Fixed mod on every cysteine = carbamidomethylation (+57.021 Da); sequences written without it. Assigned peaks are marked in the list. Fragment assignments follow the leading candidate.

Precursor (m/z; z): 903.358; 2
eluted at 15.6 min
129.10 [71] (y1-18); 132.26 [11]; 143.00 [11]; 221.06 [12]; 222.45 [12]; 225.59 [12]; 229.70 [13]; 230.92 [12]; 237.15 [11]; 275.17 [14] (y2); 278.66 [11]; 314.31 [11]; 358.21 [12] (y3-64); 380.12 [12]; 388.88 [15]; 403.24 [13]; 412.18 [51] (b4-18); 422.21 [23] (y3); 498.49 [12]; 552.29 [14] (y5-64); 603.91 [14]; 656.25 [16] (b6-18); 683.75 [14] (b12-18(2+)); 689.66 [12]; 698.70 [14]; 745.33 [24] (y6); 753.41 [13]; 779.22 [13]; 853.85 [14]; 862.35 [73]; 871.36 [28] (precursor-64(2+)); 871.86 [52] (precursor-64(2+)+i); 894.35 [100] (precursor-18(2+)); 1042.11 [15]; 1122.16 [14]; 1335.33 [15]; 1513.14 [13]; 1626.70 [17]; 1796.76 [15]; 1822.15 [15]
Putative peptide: EGKDEDEEEEGHM[+15.9949]QK (prob. 60%)

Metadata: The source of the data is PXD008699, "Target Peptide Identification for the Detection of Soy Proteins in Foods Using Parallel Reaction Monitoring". Sampled organism(s): Glycine max. Recorded for this sample: material: seed (soy ingredient); extract: Tris-HCl urea DTT PVPP buffer, tryptic digest. Proteolysis was carried out with trypsin. Precursors were fragmented using HCD; instrument: Q Exactive.